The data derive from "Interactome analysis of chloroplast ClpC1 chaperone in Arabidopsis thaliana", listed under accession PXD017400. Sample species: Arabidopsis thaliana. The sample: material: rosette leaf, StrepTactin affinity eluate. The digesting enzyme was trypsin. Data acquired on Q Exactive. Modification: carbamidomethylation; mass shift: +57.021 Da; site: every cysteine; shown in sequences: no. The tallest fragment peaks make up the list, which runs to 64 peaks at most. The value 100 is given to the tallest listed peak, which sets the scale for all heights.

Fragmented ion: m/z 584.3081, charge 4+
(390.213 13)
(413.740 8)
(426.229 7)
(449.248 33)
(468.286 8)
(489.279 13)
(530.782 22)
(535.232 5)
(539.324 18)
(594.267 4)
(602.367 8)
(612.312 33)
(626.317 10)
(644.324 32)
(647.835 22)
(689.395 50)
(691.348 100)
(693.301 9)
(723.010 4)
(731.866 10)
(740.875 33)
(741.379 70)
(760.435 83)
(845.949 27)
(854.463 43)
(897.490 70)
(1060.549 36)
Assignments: 390.213 -> y3; 449.248 -> y8++; 468.286 -> internal KEPI; 489.279 -> y4; 530.782 -> y9++; 535.232 -> internal AYYH; 602.367 -> y5; 612.312 -> y10++; 626.317 -> b6-H2O; 644.324 -> b6; 647.835 -> y11++; 689.395 -> y6; 691.348 -> y12++; 731.866 -> y13-H2O++; 740.875 -> y13++; 741.379 -> b7; 760.435 -> y7; 845.949 -> y15++; 854.463 -> b8; 897.490 -> y8; 1060.549 -> y9
Peptide matches:
  SDIAKEPIVSAYYHASIVSQR | near certain, 99%
PTMs: none
Formula: C104H164N28O33
Calculated mass: 2333.2016 Da
Error: +0.7 ppm
Bond coverage: 13 of 20
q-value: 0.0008
Precursor neutral mass: 2333.203 Da
Residues the ladder does not order: S1-E6, S19-R21